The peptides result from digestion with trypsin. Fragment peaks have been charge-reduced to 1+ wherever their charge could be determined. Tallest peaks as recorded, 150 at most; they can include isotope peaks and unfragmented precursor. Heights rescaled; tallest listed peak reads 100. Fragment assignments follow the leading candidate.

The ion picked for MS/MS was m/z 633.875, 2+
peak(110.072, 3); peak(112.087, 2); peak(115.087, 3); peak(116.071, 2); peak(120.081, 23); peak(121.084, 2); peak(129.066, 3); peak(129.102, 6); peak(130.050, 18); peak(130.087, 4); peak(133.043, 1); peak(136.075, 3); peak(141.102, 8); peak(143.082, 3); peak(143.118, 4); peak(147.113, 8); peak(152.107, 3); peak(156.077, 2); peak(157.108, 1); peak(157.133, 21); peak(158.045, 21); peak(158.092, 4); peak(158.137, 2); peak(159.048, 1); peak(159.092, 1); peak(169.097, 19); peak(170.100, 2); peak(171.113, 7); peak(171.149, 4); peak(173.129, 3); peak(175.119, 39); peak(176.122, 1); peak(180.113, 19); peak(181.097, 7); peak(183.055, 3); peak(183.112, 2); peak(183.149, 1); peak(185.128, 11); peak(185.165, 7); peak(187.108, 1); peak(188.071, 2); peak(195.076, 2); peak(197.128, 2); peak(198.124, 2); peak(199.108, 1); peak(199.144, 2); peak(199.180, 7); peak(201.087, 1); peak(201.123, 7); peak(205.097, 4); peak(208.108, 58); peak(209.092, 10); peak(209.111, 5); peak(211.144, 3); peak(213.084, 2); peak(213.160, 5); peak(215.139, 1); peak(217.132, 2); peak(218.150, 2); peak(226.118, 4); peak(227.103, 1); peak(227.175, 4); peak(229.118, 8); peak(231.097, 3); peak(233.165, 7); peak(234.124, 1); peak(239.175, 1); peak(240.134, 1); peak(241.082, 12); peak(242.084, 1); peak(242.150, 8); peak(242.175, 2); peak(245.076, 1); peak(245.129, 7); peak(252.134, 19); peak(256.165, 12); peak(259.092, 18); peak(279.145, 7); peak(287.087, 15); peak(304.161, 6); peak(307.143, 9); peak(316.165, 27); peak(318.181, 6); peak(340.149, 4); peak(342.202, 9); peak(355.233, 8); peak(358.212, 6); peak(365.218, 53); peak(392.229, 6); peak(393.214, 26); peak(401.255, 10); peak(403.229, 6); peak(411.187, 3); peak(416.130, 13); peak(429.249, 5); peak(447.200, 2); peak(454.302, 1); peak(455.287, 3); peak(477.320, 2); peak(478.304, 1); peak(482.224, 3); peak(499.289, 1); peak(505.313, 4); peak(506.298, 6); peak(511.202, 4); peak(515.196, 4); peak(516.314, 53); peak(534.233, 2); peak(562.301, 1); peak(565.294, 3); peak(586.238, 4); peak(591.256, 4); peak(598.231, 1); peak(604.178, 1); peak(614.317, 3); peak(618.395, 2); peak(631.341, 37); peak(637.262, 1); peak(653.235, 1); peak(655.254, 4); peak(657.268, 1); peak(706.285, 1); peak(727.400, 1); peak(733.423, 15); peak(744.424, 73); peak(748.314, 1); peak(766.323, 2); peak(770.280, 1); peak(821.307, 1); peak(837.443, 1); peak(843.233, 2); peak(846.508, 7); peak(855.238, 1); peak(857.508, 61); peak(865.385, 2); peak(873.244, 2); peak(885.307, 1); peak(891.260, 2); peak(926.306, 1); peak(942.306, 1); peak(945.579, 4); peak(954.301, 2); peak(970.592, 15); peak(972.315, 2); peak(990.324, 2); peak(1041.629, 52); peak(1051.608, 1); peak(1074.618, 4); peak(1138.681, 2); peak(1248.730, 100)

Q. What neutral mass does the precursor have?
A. 1265.735 Da. Working: subtract the proton mass 1.00728 from the m/z, then multiply by 2.

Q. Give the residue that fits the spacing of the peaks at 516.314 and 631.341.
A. The spacing of 115.027 matches aspartate (D), whose residue mass is 115.027.

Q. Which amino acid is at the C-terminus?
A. Arginine [R].

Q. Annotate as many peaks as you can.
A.
175.119	y1 +R
304.161	y2 +E
403.229	y3 +V
516.314	y4 +L
631.341	y5 +D
744.424	y6 +L
857.508	y7 +L
970.592	y8 +L
1041.629	y9 +A
1138.681	y10 +P
226.118	b2 +QP
157.108	y1-H2O
158.092	y1-NH3
499.289	y4-NH3
614.317	y5-NH3
727.400	y6-NH3
208.108	b2-H2O
209.092	b2-NH3
279.145	b3-H2O
392.229	b4-H2O
393.214	b4-NH3
505.313	b5-H2O
506.298	b5-NH3
618.395	b6-H2O
733.423	b7-H2O
846.508	b8-H2O
945.579	b9-H2O
1074.618	b10-H2O
198.124	a2
141.102	PA-CO internal
157.133	AL-CO internal
169.097	PA internal
185.128	AL internal
185.165	LV-CO internal
199.180	LL-CO internal
201.123	LD-CO internal
213.160	LV internal
227.175	LL internal
229.118	LD internal
342.202	LLD internal
455.287	LLLD internal
112.087	imm(R-NH3)
158.137	AL-CO internal M+1
170.100	PA internal M+1
176.122	y1 M+1
209.111	b2-H2O M+1

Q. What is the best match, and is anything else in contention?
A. QPALLLDLVER
Posterior probability: 99%

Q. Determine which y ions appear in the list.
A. y1, y2, y3, y4, y5, y6, y7, y8, y9 and y10.

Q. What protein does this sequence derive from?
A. Integrator complex subunit 1 isoform X1 (LOC118275732, A0A9R0EVC6, Spodoptera frugiperda), residues 804 to 814 (not unique: other genes encoding it, 2).

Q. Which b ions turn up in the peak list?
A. b2.

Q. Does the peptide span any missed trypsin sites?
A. None.